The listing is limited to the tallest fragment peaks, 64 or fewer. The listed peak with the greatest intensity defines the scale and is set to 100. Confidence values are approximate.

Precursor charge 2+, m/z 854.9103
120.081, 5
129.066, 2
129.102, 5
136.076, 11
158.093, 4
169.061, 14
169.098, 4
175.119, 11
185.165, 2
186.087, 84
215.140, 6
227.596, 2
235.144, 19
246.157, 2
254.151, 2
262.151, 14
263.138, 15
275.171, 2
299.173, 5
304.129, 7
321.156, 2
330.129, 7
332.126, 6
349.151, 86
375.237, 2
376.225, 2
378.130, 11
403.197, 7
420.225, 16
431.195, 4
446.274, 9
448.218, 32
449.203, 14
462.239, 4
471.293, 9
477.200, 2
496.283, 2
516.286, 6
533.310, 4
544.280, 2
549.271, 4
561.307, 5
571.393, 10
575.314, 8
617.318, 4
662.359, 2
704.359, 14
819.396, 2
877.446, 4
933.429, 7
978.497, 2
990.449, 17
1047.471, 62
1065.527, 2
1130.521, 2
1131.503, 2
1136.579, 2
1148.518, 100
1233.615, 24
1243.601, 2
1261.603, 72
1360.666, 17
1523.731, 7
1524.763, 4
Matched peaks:
m/z 175.12: y1
m/z 262.15: y2
m/z 375.24: y3
m/z 446.27: y4
m/z 575.31: y5
m/z 704.36: y6
m/z 933.43: y8
m/z 990.45: y9
m/z 1047.47: y10
m/z 1148.52: y11
m/z 1261.60: y12
m/z 1360.67: y13
m/z 1523.73: y14
m/z 186.09: b2
m/z 349.15: b3
m/z 448.22: b4
m/z 561.31: b5
m/z 662.36: b6
m/z 1130.52: y11-H2O
m/z 1131.50: y11-NH3
m/z 1243.60: y12-H2O
m/z 169.06: b2-NH3
m/z 332.13: b3-NH3
m/z 431.20: b4-NH3
m/z 544.28: b5-NH3
m/z 158.09: a2
m/z 321.16: a3
m/z 420.23: a4
m/z 533.31: a5
m/z 215.14: internal-IT
m/z 235.14: internal-YV-CO
m/z 263.14: internal-YV
m/z 330.13: internal-EEA
m/z 376.23: internal-YVI
m/z 136.08: immonium Y
Leading candidate: GQYVITGGNDEEAISR (confident)
Modified residues: none | Molecular formula: C71H113N21O28 | Explained intensity: 82% | Bond coverage: 13 of 15 | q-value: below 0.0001 | Neutral mass: 1707.806 Da | Stretches of unproven order: G1-Q2, N9-D10
Likely also present: FNDVPASTGYGEPVQK (2+), giving y2 275.17, y4 471.29, y8 877.45, y10 1065.53, y12 1233.62

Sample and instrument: The sample was sourced from Myxococcus xanthus DK 1622. Recorded for this sample: strain: DK1622 derivative. The sample was digested using trypsin. The experiment used Q Exactive as its mass spectrometer.